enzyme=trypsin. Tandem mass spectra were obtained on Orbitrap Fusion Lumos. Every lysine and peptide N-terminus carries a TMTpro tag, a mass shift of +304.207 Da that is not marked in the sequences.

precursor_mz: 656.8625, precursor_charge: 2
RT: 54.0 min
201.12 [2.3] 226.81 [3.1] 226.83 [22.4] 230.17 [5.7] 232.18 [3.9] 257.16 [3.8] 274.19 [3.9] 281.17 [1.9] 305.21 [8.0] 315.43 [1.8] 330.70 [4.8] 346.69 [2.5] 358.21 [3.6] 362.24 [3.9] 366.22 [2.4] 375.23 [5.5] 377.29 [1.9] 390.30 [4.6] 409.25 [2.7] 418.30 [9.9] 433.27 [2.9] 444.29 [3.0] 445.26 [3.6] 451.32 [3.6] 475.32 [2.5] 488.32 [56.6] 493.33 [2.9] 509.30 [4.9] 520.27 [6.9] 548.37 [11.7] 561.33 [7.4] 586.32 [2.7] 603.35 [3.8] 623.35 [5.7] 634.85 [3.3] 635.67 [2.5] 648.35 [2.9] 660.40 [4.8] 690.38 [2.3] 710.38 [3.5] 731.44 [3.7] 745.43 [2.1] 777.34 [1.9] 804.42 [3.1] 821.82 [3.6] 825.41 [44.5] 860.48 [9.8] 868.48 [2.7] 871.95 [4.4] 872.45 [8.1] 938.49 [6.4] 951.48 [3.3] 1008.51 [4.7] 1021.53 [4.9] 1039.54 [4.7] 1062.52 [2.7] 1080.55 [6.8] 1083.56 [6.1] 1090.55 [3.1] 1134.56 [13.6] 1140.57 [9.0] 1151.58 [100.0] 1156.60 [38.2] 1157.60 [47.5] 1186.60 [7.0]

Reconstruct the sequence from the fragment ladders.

Converting the precursor at m/z 656.8625 (2+) to neutral mass gives 1311.710 Da.

The y-ion series, read from the C-terminus, with a start of 19.018 (water plus a proton):
y2 274.19: +255.17 = a gap (could be R + V, in either order)
y3 375.23: +101.04 = T
y4 488.32: +113.09 = L/I
y5 603.35: +115.03 = D
y6 690.38: +87.03 = S
y7 804.42: +114.04 = N
y8 951.48: +147.06 = F
How far from the last y ion to MH+? 361.24 = G with the terminal +304.21

b series read N-terminus first; origin at a proton (1.007):
b1 362.24: +361.23 = G with the terminal +304.21
b2 509.30: +147.06 = F
b3 623.35: +114.05 = N
b4 710.38: +87.03 = S
b5 825.41: +115.03 = D
b6 938.49: +113.08 = L/I
b7 1039.54: +101.05 = T
(MH+ - H2O) less the final b ion: 255.17 = a gap (could be R + V, in either order)

Sequence with mass gaps: GFNSDLT[255.17 Da]. Each L may be isoleucine.

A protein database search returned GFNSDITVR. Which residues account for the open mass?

VR weighs 255.170, for the gap of 255.17.
The peptide's calculated mass is 1311.711 Da.

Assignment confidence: secure
Assigned peaks: y2 (274.19), y3 (375.23), y4 (488.32), y5 (603.35), y6 (690.38), y7 (804.42), y8 (951.48), b1 (362.24), b2 (509.30), b3 (623.35), b4 (710.38), b5 (825.41), b6 (938.49), b7 (1039.54), y2-NH3 (257.16), y3-NH3 (358.21), y5-NH3 (586.32), b7-H2O (1021.53), prec-NH3^2 (648.35), tag ion (305.21)